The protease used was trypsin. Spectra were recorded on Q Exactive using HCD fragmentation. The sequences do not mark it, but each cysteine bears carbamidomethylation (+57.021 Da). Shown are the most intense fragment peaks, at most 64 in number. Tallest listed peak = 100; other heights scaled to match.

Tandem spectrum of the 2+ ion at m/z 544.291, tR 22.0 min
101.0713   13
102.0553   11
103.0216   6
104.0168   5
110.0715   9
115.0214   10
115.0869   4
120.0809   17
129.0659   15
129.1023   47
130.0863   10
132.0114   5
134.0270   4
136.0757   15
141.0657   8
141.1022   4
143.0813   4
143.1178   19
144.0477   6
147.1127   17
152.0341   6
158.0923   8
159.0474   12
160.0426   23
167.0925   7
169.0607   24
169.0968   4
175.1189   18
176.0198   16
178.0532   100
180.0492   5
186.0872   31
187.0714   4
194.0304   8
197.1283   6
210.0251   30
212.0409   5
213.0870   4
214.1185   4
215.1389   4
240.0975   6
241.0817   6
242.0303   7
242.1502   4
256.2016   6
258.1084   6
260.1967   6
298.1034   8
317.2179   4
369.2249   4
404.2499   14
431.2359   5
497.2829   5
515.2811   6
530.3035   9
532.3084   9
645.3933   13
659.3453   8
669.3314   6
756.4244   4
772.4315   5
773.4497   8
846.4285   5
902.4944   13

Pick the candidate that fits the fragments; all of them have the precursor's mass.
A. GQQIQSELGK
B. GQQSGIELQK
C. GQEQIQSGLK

Option C. b and y ions matched: 4 for A, 3 for B and 9 for C.

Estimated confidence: very strong, 99%
Fragment ions: imm Q (101.0713), imm E (102.0553), y1-18 (129.1023), y1-17 (130.0863), y1 (147.1127), a2 (158.0923), b2-17 (169.0607), b2 (186.0872), y2 (260.1967), b3-17 (298.1034), y3 (317.2179), y4 (404.2499), y5-17 (515.2811), y5 (532.3084), y6 (645.3933), y7-17 (756.4244), y7 (773.4497), y8 (902.4944)